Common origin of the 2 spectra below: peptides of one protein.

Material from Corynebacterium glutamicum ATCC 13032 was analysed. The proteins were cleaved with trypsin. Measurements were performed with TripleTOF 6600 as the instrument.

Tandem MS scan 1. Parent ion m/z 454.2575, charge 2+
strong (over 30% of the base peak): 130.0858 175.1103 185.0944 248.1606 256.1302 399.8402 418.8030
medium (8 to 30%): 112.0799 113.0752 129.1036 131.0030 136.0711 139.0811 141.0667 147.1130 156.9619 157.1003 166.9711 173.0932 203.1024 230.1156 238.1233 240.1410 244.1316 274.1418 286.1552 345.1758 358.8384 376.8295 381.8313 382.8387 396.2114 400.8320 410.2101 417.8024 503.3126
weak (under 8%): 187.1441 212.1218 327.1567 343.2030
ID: TTTTAAITK - 99%
Marked peaks: 129.1036 is y1-H2O+ | 130.0858 is y1-NH3+ | 147.1130 is y1+ | 175.1103 is a2+ | 185.0944 is b2-H2O+ | 203.1024 is b2+ | 244.1316 is internal TAA | 248.1606 is y2+ | 256.1302 is internal TTA-H2O | 274.1418 is internal TTA | 345.1758 is internal TTAA | 503.3126 is y5+

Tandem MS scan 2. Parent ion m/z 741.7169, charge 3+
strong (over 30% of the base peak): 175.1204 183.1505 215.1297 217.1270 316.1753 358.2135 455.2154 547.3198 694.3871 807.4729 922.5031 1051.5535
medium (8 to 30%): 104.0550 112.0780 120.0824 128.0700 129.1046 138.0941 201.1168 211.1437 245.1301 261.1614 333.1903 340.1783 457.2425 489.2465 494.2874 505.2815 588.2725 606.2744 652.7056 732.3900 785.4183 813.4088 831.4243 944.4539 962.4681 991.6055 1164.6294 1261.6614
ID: ETDKPFLMPIEDIFTITGR - 99%
Marked peaks: 104.0550 is immonium M | 120.0824 is immonium F | 175.1204 is y1+ | 183.1505 is internal PI-CO | 211.1437 is internal PI | 215.1297 is y4-NH3++ | 245.1301 is internal PF | 261.1614 is internal FL | 333.1903 is y3+ | 358.2135 is internal PFL | 455.2154 is internal PIED | 547.3198 is y5+ | 694.3871 is y6+ | 807.4729 is y7+ | 813.4088 is b7-H2O+ | 831.4243 is b7+ | 922.5031 is y8+ | 944.4539 is b8-H2O+ | 962.4681 is b8+ | 1051.5535 is y9+ | 1164.6294 is y10+ | 1261.6614 is y11+

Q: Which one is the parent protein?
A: Elongation factor Tu (tuf, P42439).

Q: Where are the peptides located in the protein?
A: TTTTAAITK (26-34), ETDKPFLMPIEDIFTITGR (207-225).

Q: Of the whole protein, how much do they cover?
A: 28/396 residues (7%).